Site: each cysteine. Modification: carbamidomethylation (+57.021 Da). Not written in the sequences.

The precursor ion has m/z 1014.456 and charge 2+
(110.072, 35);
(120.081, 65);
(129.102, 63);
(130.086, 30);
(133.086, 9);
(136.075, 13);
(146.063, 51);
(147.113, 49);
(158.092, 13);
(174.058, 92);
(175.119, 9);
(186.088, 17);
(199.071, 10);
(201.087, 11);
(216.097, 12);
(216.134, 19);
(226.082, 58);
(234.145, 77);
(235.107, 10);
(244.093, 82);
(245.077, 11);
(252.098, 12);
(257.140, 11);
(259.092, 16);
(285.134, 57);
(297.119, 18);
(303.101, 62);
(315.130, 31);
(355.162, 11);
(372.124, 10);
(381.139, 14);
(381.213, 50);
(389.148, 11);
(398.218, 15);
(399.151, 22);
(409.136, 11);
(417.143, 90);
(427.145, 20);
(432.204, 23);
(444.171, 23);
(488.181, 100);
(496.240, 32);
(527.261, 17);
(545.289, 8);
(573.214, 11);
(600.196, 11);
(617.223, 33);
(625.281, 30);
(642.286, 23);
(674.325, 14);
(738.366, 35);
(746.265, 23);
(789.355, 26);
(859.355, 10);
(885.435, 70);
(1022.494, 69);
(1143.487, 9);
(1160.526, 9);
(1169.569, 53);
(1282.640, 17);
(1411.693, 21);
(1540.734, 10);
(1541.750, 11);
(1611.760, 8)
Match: [Acetyl]-MENAEEIFHFLEDFSK
Estimated confidence: 99%
Close rivals: n/a
PTMs: acetylation on the N-terminus
Theoretical neutral mass: 2026.8982 Da
Intensity explained: 88%
Annotation: 147.113 (y(1)), 234.145 (y(2)), 381.213 (y(3)), 496.240 (y(4)), 625.281 (y(5)), 738.366 (y(6)), 885.435 (y(7)), 1022.494 (y(8)), 1169.569 (y(9)), 1282.640 (y(10)), 1411.693 (y(11)), 1540.734 (y(12)), 1611.760 (y(13)), 174.058 (b(1)), 303.101 (b(2)), 417.143 (b(3)), 488.181 (b(4)), 617.223 (b(5)), 746.265 (b(6)), 859.355 (b(7)), 1143.487 (b(9)), 129.102 (y(1)-H2O), 130.086 (y(1)-NH3), 216.134 (y(2)-H2O), 600.196 (b(5)-NH3), 146.063 (a(1)), 389.148 (a(3)), 158.092 (internal NA-CO), 186.088 (internal NA), 201.087 (internal AE), 216.097 (internal EN-CO), 226.082 (internal EN-H2O), 235.107 (internal FS), 244.093 (internal EN), 245.077 (internal ED), 257.140 (internal FH-CO), 259.092 (internal EE), 285.134 (internal FH), 297.119 (internal ENA-H2O), 315.130 (internal ENA), 398.218 (internal IFH), 432.204 (internal FHF), 444.171 (internal ENAE), 527.261 (internal EIFH), 545.289 (internal IFHF), 110.072 (immonium H), 120.081 (immonium F), 1541.750 (y(12) isotope)

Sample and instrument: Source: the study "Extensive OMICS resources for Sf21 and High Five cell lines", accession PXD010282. Organisms in this study: Spodoptera frugiperda and Trichoplusia ni. The sample: strain: Sf21; material: cells; extract: tryptic peptides, high pH reversed-phase prefractionated; method: MaxQuant Andromeda peak list, HCD FTMS. Protein digestion was performed with trypsin. The peak lists were processed by MaxQuant, which moves fragments of known charge to their 1+ m/z.